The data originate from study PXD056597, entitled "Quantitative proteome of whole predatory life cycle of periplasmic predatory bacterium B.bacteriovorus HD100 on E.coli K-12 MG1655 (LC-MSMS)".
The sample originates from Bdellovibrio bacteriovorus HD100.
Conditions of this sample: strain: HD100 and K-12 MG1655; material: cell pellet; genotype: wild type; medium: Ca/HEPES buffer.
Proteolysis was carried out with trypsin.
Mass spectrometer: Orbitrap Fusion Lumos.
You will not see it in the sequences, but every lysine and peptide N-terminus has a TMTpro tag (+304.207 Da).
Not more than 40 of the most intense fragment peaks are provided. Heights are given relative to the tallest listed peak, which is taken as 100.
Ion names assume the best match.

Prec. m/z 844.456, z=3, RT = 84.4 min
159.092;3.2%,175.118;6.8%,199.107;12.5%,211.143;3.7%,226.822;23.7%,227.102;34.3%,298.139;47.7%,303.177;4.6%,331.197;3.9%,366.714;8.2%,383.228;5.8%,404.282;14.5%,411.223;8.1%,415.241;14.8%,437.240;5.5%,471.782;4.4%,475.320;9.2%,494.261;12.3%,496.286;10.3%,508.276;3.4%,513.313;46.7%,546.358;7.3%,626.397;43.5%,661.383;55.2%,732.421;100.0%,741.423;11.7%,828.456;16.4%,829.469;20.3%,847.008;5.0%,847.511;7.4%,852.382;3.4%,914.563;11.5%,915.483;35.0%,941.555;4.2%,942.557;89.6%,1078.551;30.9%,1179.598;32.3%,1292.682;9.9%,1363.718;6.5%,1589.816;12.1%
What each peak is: 175.118 y1 +R, 303.177 y2 +Q, 513.313 y4 +PL, 626.397 y5 +L, 741.423 y6 +D, 828.456 y7 +S, 915.483 y8 +S, 1078.551 y9 +Y, 1179.598 y10 +T, 1292.682 y11 +L, 1363.718 y12 +A, 1589.816 y14 +PE, 404.282 b1 +V, 475.320 b2 +A, 546.358 b3 +A, 661.383 b4 +D, 732.421 b5 +A, 829.469 b6 +P, 942.557 b7 +L, 496.286 y4-NH3, 914.563 a7, 199.107 int. PE-CO, 211.143 int. PL, 227.102 int. PE, 298.139 int. PEA, 411.223 int. LPEA, 437.240 int. PLPE, 508.276 int. PLPEA
Leading candidate: VAADAPLPEALTYSSDLPLQR
ID confidence: 99%
Modified residues: only the fixed ones | Monoisotopic mass: 2530.3604 Da | Organism: Bdellovibrio bacteriovorus | Order not shown by the fragments: P8-E9, P18-L19